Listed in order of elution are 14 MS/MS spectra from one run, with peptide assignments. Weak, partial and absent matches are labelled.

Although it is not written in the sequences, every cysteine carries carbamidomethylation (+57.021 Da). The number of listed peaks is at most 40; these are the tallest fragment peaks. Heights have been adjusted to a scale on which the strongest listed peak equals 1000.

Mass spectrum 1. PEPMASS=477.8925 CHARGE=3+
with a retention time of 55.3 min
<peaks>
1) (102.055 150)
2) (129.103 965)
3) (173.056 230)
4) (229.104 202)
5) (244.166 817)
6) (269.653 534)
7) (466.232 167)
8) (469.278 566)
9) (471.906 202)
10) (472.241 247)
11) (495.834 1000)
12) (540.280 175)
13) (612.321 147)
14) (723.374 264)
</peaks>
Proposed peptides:
- DGAKPAAGGAS(+79.97)PGAPK 0.90
Molecular formula: C57H95N18O23P
Calculated mass: 1430.6555 Da
Matched intensity: 63%
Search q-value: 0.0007
Observed mass: 1430.656 Da
Stretches of unproven order: D1-G2, A3-A6, A7-S11, P12-A14, P15-K16
Peak assignments:
y2: 244.166
y5: 469.278
b2: 173.056
b6: 540.280
y1-H2O: 129.103
y6-H3PO4++: 269.653
y9-H3PO4: 723.374

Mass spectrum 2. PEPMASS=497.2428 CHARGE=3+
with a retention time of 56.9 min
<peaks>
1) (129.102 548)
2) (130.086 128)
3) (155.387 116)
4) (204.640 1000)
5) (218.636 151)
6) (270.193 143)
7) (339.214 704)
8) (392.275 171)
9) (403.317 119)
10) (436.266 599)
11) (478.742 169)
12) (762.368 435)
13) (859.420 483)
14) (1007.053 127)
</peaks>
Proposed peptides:
- RIS(+79.97)PPPSENREK 0.90
Molecular formula: C59H101N20O23P
Calculated mass: 1488.7086 Da
Matched intensity: 69%
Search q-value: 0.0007
Observed mass: 1488.707 Da
Stretches of unproven order: R1-I2, S3-P4, S7-K12
Peak assignments:
y6: 762.368
y7: 859.420
y8++: 478.742
b2: 270.193
y1-H2O: 129.102
y1-NH3: 130.086
b3-H3PO4: 339.214
b4-H3PO4: 436.266
b4-H3PO4++: 218.636

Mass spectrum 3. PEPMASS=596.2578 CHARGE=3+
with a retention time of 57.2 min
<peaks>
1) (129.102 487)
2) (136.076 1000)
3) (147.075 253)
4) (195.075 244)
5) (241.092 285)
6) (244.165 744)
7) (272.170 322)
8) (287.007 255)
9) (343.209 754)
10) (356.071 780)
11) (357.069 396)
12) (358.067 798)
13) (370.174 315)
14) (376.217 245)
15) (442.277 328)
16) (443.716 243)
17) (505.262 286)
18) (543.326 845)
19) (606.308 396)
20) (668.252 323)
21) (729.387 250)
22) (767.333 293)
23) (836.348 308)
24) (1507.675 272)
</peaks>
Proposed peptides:
- RTENSSES(+79.97)SGETVAPR 0.30
- RTENSSESS(+79.97)GETVAPR 0.20
- RTENS(+79.97)SESSGETVAPR 0.15
- RTENSS(+79.97)ESSGETVAPR 0.15
The peaks do not settle the modification site.
Observed mass: 1785.752 Da
Peak assignments (first sequence):
y2: 272.170
y3: 343.209
y4: 442.277
y5: 543.326
y7: 729.387
b3-NH3: 370.174

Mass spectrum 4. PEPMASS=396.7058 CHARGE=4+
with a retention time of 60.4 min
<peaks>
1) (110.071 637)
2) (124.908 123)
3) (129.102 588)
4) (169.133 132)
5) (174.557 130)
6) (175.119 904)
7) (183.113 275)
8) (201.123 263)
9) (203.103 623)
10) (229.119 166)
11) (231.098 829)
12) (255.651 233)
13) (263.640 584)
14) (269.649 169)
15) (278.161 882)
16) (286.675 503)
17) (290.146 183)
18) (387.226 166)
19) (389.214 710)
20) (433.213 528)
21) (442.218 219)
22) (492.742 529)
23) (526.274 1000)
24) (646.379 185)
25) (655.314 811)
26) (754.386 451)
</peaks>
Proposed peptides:
- KKDEVTEVEHVDR 0.99
Molecular formula: C66H110N20O25
Calculated mass: 1582.7951 Da
Matched intensity: 79%
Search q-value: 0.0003
Observed mass: 1582.794 Da
Stretches of unproven order: D3-V5
Peak assignments:
y1: 175.119
y2: 290.146
y3: 389.214
y4: 526.274
y4++: 263.640
y5: 655.314
y6: 754.386
y7++: 442.218
y8++: 492.742
b2++: 129.102
y7-H2O++: 433.213
internal-VT-H2O: 183.113
internal-VT: 201.123
internal-TE-CO: 203.103
internal-EV: 229.119
internal-TE: 231.098
immonium H: 110.071

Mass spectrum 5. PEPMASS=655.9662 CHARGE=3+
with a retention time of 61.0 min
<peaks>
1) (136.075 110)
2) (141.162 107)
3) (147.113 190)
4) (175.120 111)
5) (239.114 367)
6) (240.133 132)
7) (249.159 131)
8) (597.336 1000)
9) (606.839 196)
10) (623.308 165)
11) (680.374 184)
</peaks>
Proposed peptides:
- HTAS(+79.97)AELAAQKT(+79.97)PPQQK 0.85
Molecular formula: C77H130N24O32P2
Calculated mass: 1964.8758 Da
Matched intensity: 71%
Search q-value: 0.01
Observed mass: 1964.877 Da
Stretches of unproven order: H1-T2, A3-T12, P13-Q16
Peak assignments:
y1: 147.113
y5: 597.336
b2: 239.114
y6-H3PO4: 680.374
precursor-H3PO4+++: 623.308

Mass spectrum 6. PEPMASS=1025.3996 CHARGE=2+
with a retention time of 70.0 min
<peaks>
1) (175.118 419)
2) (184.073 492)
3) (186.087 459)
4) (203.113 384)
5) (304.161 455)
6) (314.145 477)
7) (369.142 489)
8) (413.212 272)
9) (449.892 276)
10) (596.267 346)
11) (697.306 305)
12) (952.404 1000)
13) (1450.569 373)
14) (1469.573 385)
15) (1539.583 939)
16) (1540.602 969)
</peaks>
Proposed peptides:
- GAGQVAEEEEGS(+79.97)ETYEER 0.90
Molecular formula: C79H121N22O40P
Calculated mass: 2048.7848 Da
Matched intensity: 43%
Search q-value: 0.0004
Observed mass: 2048.785 Da
Stretches of unproven order: G1-G3, A6-T14, Y15-E16
Peak assignments:
y1: 175.118
y2: 304.161
y4: 596.267
b3: 186.087
b4: 314.145
b5: 413.212
y8-H3PO4: 952.404

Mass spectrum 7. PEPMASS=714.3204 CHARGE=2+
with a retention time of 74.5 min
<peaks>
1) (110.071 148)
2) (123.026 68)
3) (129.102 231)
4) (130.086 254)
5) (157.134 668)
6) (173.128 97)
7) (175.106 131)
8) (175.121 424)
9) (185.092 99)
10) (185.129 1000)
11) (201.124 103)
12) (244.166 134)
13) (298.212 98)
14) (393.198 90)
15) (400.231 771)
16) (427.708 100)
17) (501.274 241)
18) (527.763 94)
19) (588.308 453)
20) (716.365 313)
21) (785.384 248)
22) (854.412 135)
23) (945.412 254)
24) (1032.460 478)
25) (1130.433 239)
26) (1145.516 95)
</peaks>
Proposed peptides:
- ALLSCS(+79.97)GASTPQR 0.99
Molecular formula: C54H95N18O23PS
Calculated mass: 1426.6276 Da
Matched intensity: 80%
Observed mass: 1426.626 Da
Stretches of unproven order: A1-L2, S4-S6, G7-A8, P11-Q12
Peak assignments:
y1: 175.121
y3: 400.231
y4: 501.274
y5: 588.308
y7: 716.365
y10: 1130.433
b2: 185.129
b3: 298.212
y8-H3PO4: 785.384
y8-H3PO4++: 393.198
y9-H3PO4: 945.412
y10-H3PO4: 1032.460
y11-H3PO4: 1145.516
a2: 157.134
internal-LS-CO: 173.128
internal-LS: 201.124

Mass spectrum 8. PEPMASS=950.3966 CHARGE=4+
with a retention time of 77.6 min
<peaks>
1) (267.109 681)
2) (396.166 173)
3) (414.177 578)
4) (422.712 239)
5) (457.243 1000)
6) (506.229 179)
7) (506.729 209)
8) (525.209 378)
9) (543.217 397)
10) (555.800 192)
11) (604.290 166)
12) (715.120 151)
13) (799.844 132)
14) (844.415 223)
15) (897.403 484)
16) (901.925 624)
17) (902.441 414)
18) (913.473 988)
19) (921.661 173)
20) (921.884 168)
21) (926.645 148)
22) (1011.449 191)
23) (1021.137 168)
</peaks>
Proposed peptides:
- EHFEPEDDHSHVVGSQEYSASGS(+79.97)PVPSEKS(+79.97)VER 0.10
- EHFEPEDDHSHVVGSQEYSASGS(+79.97)PVPS(+79.97)EKSVER 0.10
- EHFEPEDDHS(+79.97)HVVGSQEYSASGSPVPSEKS(+79.97)VER 0.05
- EHFEPEDDHS(+79.97)HVVGSQEYSASGSPVPS(+79.97)EKSVER 0.05
The peaks do not settle the modification site.
Observed mass: 3797.557 Da
Peak assignments (first sequence):
y8: 1011.449
y8++: 506.229
y10++: 604.290
b2: 267.109
b3: 414.177
b4: 543.217
y8-H3PO4: 913.473
y8-H3PO4++: 457.243
b3-H2O: 396.166
b4-H2O: 525.209
y8++ 13C: 506.729

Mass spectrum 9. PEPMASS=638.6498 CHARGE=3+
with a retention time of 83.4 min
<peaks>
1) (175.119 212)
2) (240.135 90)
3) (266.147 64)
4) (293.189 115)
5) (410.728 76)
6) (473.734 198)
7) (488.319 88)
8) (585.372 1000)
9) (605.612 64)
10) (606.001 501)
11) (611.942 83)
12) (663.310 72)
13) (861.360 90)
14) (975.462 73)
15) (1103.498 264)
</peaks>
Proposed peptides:
- RFETEES(+79.97)IEKPTVIR 0.85
Molecular formula: C80H133N22O30P
Calculated mass: 1912.9296 Da
Matched intensity: 59%
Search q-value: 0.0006
Observed mass: 1912.928 Da
Stretches of unproven order: R1-E5, E6-K10, T12-I14
Peak assignments:
y1: 175.119
y4: 488.319
y5: 585.372
y5++: 293.189
b5: 663.310
b9-H3PO4: 1103.498

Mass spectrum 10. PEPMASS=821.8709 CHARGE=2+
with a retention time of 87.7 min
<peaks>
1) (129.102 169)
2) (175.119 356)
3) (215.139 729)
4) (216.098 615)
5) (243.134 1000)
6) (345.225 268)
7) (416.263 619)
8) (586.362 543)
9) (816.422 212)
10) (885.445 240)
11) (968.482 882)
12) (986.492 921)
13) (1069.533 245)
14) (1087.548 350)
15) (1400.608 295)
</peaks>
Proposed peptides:
- LESQTTS(+79.97)DDGLAGLR 0.98
Molecular formula: C63H108N19O30P
Calculated mass: 1641.7247 Da
Matched intensity: 75%
Observed mass: 1641.727 Da
Stretches of unproven order: L1-E2, S3-S7, D8-L11, G13-L14
Peak assignments:
y1: 175.119
y3: 345.225
y4: 416.263
y8: 816.422
y13: 1400.608
b2: 243.134
y9-H3PO4: 885.445
y10-H3PO4: 986.492
y11-H3PO4: 1087.548
a2: 215.139
internal-SQ: 216.098

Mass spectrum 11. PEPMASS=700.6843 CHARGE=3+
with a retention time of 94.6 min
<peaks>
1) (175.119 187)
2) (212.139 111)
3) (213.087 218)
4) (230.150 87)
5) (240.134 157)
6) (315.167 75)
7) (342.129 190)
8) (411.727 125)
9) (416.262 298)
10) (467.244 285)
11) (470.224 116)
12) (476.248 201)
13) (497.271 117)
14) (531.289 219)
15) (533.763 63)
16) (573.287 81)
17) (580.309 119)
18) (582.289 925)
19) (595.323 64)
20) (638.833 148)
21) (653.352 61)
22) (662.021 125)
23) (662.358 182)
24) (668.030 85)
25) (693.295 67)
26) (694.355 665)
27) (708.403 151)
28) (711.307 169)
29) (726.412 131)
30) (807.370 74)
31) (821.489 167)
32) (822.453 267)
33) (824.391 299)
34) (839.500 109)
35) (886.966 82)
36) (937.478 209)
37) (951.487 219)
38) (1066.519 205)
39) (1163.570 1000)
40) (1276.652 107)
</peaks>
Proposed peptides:
- KTS(+79.97)NSLLLPDEKYDQIR 0.75
- KTSNS(+79.97)LLLPDEKYDQIR 0.20
The peaks do not settle the modification site.
Observed mass: 2099.031 Da
Peak assignments (first sequence):
y1: 175.119
y3: 416.262
y4: 531.289
y5: 694.355
y6: 822.453
y6++: 411.727
y7: 951.487
y7++: 476.248
y8: 1066.519
y8++: 533.763
y9: 1163.570
y9++: 582.289
y10: 1276.652
y10++: 638.833
b2: 230.150
b6: 711.307
b7: 824.391
b8: 937.478
y7-H2O++: 467.244
y9-H2O++: 573.287
y15-H3PO4++: 886.966
b2-H2O: 212.139
b6-H2O: 693.295
b7-H3PO4: 726.412
b7-NH3: 807.370
b8-H3PO4: 839.500
precursor-H3PO4+++: 668.030
internal-PD: 213.087
internal-NSL: 315.167
internal-PDE: 342.129
internal-PDEK: 470.224

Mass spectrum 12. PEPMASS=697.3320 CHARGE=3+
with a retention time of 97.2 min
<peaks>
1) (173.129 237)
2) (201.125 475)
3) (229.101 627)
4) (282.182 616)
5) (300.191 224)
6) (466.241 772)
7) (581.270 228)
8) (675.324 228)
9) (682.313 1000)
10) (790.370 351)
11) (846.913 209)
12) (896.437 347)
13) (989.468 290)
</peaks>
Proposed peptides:
- LSVLTERS(+79.97)EEALTDYQR 0.85
Molecular formula: C85H141N24O35P
Calculated mass: 2088.9729 Da
Matched intensity: 84%
Observed mass: 2088.974 Da
Stretches of unproven order: L1-S2, L4-L12, Y15-R17
Peak assignments:
y3: 466.241
y4: 581.270
y5: 682.313
b2: 201.125
b3: 300.191
y11-H3PO4++: 675.324
y13-H3PO4++: 790.370
y14-H3PO4++: 846.913
y15-H3PO4++: 896.437
b3-H2O: 282.182
a2: 173.129

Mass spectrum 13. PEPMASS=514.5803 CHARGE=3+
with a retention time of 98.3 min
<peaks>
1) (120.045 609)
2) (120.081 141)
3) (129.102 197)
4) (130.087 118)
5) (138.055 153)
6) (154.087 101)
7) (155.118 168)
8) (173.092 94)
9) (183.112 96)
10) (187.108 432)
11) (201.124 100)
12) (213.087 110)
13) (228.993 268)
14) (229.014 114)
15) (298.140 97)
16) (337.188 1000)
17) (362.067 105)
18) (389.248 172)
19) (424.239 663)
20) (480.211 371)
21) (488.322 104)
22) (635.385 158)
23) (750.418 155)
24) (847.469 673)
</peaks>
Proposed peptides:
- EAS(+79.97)LDVPDFVNKK 0.90
Molecular formula: C65H105N16O25P
Calculated mass: 1540.7174 Da
Matched intensity: 40%
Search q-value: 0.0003
Observed mass: 1540.719 Da
Stretches of unproven order: E1-V6, N11-K13
Peak assignments:
y3: 389.248
y4: 488.322
y5: 635.385
y6: 750.418
y7: 847.469
y7++: 424.239
y1-H2O: 129.102
y1-NH3: 130.087
a2: 173.092
immonium F: 120.081

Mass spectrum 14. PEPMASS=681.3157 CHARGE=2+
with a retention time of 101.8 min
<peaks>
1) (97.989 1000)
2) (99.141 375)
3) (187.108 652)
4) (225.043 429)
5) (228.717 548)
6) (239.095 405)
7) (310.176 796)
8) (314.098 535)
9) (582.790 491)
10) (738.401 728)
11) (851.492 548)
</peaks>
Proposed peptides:
- VDS(+79.97)ELDLTVYK 0.90
Molecular formula: C57H93N12O24P
Calculated mass: 1360.6163 Da
Matched intensity: 49%
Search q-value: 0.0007
Observed mass: 1360.617 Da
Stretches of unproven order: V1-E4, D6-V9, Y10-K11
Peak assignments:
y2: 310.176
y6: 738.401
y7: 851.492
y10-H3PO4++: 582.790
a2: 187.108

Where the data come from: The sample originates from Caenorhabditis elegans. The study asks how C. elegans encodes a learned salt concentration, and seeks neuronal targets of the kinase PKC-1. Neuron-specific proteins were biotinylated by pan-neuronal TurboID and enriched with streptavidin. Total and phosphopeptide profiles were then compared between pkc-1 loss-of-function mutants and worms expressing gain-of-function pkc-1 pan-neuronally, in triplicate. Young adult worms sonicated in PTS buffer; biotinylated proteins enriched on streptavidin agarose; reduced, alkylated, trypsin digested, detergent removed, C18 desalted. Experimental condition: material: whole animals, neuronal proteins labelled by TurboID; genotype: pan-neuronal pkc-1(A160E) gain of function; pan-neuronal TurboID; time: young adult; extract: streptavidin-enriched proteins, phosphopeptides. Proteolysis: trypsin. Acquisition: HCD on Q Exactive HF.